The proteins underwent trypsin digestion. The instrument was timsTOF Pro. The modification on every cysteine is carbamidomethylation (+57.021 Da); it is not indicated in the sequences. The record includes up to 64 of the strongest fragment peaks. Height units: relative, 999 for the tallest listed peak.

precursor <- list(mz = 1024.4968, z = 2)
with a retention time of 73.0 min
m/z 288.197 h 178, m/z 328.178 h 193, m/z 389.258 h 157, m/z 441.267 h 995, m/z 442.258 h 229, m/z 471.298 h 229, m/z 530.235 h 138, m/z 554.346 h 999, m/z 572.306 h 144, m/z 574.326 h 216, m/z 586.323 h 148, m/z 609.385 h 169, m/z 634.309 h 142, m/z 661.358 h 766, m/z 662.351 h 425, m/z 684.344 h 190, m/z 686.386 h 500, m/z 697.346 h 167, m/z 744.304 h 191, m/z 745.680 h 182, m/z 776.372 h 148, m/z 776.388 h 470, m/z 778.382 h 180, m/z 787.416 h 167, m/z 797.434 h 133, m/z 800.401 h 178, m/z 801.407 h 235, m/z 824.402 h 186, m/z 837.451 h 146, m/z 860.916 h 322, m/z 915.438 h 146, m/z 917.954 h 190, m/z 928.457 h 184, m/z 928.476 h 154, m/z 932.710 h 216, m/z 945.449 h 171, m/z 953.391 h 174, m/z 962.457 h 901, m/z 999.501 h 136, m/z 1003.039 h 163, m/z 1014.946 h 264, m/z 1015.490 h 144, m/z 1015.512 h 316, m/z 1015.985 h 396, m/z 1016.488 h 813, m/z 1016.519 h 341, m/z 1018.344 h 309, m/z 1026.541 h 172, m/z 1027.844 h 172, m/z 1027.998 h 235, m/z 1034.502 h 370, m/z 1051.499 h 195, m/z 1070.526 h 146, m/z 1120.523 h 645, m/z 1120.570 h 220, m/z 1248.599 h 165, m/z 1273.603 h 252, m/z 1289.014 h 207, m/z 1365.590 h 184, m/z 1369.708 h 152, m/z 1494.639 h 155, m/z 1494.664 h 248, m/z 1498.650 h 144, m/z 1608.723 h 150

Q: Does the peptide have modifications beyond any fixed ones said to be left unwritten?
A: No reportable modification.

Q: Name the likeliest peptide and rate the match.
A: DVLILMDQSAWDSNATLR
Match confidence: almost certain, 99%

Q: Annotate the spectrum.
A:
288.197	y2
389.258	y3
441.267	b4
471.298	int(LILM)
554.346	b5
574.326	y5
661.358	y6
776.388	y7
860.916	y15++
928.476	b8
945.449	y8-NH3
962.457	y8
1015.490	y9-H2O
1015.512	b9
1015.985	prec-NH3++
1016.488	y9-NH3
1016.519	b9 13C
1120.523	y10
1248.599	y11
1494.664	y13

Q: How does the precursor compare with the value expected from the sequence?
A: Against the calculated m/z of 1024.5095, the error is -12.4 ppm.

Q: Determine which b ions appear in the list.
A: b4, b5, b8 and b9.